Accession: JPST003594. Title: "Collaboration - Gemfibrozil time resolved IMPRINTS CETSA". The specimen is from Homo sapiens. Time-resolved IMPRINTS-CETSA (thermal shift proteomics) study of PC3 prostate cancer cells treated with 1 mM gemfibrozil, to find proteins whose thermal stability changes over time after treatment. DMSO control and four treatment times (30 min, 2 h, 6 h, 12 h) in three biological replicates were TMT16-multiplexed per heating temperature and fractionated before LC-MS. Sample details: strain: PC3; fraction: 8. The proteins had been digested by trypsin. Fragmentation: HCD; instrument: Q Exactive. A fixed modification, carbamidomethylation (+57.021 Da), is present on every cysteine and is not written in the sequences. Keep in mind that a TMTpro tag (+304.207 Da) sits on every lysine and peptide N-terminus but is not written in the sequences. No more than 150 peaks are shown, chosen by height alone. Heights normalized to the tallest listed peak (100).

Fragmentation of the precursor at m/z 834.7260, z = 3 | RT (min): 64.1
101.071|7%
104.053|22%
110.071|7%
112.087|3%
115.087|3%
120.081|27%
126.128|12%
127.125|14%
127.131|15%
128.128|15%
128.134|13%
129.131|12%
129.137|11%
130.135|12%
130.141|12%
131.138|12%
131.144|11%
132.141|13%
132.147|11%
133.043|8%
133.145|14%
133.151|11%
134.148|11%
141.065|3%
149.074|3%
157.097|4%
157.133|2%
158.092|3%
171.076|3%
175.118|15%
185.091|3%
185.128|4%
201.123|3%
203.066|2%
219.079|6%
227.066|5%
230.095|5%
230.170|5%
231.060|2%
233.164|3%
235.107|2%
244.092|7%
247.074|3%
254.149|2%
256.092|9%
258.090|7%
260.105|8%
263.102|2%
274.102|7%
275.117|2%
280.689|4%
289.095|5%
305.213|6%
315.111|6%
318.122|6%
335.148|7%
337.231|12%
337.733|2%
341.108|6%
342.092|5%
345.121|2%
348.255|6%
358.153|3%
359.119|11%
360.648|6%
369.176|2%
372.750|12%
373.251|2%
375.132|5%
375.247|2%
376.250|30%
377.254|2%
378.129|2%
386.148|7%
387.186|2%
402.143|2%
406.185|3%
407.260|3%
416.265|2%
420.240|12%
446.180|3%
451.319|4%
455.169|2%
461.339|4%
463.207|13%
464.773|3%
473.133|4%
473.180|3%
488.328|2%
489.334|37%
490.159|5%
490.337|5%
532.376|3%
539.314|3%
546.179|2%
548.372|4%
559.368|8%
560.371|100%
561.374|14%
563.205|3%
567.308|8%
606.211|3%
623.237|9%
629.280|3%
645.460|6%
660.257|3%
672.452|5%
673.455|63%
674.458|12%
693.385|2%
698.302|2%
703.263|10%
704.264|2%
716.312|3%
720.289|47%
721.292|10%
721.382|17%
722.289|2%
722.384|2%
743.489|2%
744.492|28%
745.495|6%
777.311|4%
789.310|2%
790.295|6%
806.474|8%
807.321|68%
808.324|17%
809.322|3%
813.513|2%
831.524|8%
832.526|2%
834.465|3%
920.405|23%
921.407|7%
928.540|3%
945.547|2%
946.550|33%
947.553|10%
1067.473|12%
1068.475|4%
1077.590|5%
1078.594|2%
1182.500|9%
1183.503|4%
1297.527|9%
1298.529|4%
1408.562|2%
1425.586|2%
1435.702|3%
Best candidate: AIAIASDMQDDFISPCGACR - 99%
Modifications: only the fixed ones | Elemental formula: C98[13C]7H169N27[15N]2O35S3 | Calculated monoisotopic mass: 2501.1674 Da | Intensity explained: 85% | Protein match: Cytidine deaminase (CDA, P32320) | Position in protein: 84-103
Peak identities: b3 560.371; y7 807.321; b4 673.455; y6 720.289; b2 489.334; b7 946.550; b1 376.250; b5 744.492; imm(F) 120.081; y8 920.405; imm(M) 104.053; y7 isotope 808.324; tag reporter 128.128; tag reporter 127.131; y1 175.118; b3 isotope 561.374; tag reporter 127.125; tag reporter 133.145; tag reporter 132.141; y4 463.207; tag reporter 128.134; tag reporter 129.131; y9 1067.473; tag reporter 131.138; tag reporter 126.128; tag reporter 130.141; b4 isotope 674.458; tag reporter 130.135; tag reporter 132.147; tag reporter 133.151; tag reporter 134.148; tag reporter 131.144; tag reporter 129.137; int(QDD) 359.119; b7 isotope 947.553; y6 isotope 721.292; y6-NH3 703.263; int(ASD-H2O) 256.092; y5 623.237; y10 1182.500; y11 1297.527; int(MQ) 260.105; imm(C(cam)) 133.043; b6 831.524; int(ASD) 274.102; y2 335.148; int(QD) 244.092; int(PC) 258.090; int(PCGA) 386.148; imm(Q) 101.071; y8 isotope 921.407; y2-NH3 318.122; y7-NH3 790.295; y6 2+ 360.648; b5 isotope 745.495; a4 645.460; int(DM-CO) 219.079; whole tag 305.213; int(PCG) 315.111; a1 348.255; b8 1077.590; int(DMQD) 490.159; int(DMQ) 375.132; int(CGA) 289.095; b2 isotope 490.337; int(PC-CO) 230.095; y9 isotope 1068.475; a2 461.339; int(SP-CO) 157.097; int(IA) 185.128; y11 isotope 1298.529; y10 isotope 1183.503; a3 532.376; y1-NH3 158.092; y7 2nd isotope 809.322; b7-H2O 928.540; int(DM) 247.074; imm(R-NH3) 112.087; int(SP) 185.091; y4-NH3 446.180; int(IS) 201.123; y5-NH3 606.211; y3 406.185; b11 1435.702; y12 1425.586; int(DF-CO) 235.107; y6-NH3 isotope 704.264; b1 isotope 377.254; int(SD) 203.066; int(SPCG) 402.143; int(DDF) 378.129; int(IA-CO) 157.133; y6 2nd isotope 722.289; b6-H2O 813.513; y12-NH3 1408.562; int(PCGAC) 546.179; y7-H2O 789.310; int(DD) 231.060; int(IASD) 387.186; b6 isotope 832.526; int(DF) 263.102; int(SPC) 345.121; b8 isotope 1078.594